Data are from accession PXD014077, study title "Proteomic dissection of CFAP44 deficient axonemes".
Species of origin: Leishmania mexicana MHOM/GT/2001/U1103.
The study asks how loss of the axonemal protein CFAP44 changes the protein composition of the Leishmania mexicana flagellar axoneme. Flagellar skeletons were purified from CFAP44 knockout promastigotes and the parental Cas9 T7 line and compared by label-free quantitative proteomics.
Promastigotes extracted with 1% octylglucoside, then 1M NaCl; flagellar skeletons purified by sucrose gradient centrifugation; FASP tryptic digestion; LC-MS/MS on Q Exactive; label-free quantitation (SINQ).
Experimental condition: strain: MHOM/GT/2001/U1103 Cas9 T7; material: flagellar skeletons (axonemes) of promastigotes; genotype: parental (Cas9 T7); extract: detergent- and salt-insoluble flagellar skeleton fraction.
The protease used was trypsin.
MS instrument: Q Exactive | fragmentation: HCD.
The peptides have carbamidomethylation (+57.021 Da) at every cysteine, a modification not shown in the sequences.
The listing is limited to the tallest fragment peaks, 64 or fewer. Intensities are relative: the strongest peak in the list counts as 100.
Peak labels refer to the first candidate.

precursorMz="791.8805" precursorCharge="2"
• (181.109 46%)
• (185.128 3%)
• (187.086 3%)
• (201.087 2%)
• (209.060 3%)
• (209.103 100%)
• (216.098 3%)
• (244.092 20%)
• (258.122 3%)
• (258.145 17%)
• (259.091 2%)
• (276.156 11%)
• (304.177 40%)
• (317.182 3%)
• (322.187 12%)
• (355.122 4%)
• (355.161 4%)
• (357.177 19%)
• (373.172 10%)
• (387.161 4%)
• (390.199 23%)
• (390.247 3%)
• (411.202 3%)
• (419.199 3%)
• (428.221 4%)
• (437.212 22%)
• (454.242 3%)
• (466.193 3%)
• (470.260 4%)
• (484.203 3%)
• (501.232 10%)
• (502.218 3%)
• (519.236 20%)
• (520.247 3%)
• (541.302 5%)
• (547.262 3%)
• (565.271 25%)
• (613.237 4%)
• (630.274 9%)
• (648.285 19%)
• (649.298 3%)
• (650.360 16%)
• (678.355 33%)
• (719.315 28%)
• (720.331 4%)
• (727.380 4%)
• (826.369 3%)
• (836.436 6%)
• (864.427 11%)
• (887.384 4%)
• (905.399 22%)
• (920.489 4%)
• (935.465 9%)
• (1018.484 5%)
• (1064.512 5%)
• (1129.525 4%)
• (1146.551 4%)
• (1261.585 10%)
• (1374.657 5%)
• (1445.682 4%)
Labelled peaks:
276.156: y(2)
390.199: y(3)
519.236: y(4)
648.285: y(5)
719.315: y(6)
905.399: y(7)
1018.484: y(8)
1146.551: y(9)
1261.585: y(10)
1374.657: y(11)
1445.682: y(12)
209.103: b(2)
322.187: b(3)
437.212: b(4)
565.271: b(5)
678.355: b(6)
864.427: b(7)
935.465: b(8)
1064.512: b(9)
258.145: y(2)-18
373.172: y(3)-17
501.232: y(4)-18
502.218: y(4)-17
630.274: y(5)-18
887.384: y(7)-18
1129.525: y(9)-17
304.177: b(3)-18
419.199: b(4)-18
547.262: b(5)-18
181.109: a(2)
650.360: a(6)
836.436: a(7)
185.128: int AL
201.087: int AE
216.098: int DQ-28
244.092: int DQ
258.122: int WA
259.091: int EE
357.177: int LDQ
470.260: int LDQL
Putative peptide: HALDQLWAEENEK
P(correct): 99%
Precursor error: +2.6 ppm; Explained intensity: 90%; Backbone bonds with an ion: 11 of 12; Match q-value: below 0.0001; Source protein: Cilia- and flagella-associated protein 53 (LMXM_23_1450, E9AWH7); Organism: Leishmania mexicana; Measured neutral mass: 1581.746 Da; Order not fixed by the main ion series: E12-K13